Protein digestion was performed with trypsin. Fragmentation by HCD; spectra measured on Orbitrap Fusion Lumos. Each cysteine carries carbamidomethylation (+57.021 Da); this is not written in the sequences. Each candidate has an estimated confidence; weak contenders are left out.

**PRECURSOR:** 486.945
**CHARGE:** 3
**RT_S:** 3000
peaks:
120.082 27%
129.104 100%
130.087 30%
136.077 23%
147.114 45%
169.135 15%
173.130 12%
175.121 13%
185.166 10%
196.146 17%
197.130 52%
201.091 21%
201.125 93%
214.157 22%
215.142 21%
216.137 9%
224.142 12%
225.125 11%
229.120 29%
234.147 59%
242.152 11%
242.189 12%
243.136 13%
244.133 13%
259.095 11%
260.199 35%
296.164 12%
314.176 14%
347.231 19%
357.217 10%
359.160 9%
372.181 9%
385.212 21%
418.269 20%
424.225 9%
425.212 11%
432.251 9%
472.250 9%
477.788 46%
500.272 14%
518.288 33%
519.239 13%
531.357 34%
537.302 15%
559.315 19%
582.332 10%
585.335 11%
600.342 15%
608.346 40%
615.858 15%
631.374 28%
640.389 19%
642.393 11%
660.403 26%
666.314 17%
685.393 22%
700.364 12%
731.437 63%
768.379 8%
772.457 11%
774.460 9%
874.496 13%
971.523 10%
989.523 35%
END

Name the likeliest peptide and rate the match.
DLIKDDKIEELK
Confidence: high, 99%
Other candidates: n/a

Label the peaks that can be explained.
y1-H2O = 129.104, y1-NH3 = 130.087, y1 = 147.114, a2 = 201.125, b2 = 229.120, y2-H2O = 242.189, y2 = 260.199, internal IKD = 357.217, internal KDD = 359.160, internal IEE = 372.181, y4-H2O = 500.272, y4 = 518.288, y9++ = 559.315, b5 = 585.335, y10++ = 615.858, y5 = 631.374, b6 = 700.364, y7 = 874.496, y8-H2O = 971.523, y8 = 989.523

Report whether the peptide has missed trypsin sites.
2, after K4 and K7.

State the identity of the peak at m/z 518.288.
What appears at m/z 518.288 is y4, namely the last 4 residues (EELK), charge 1+.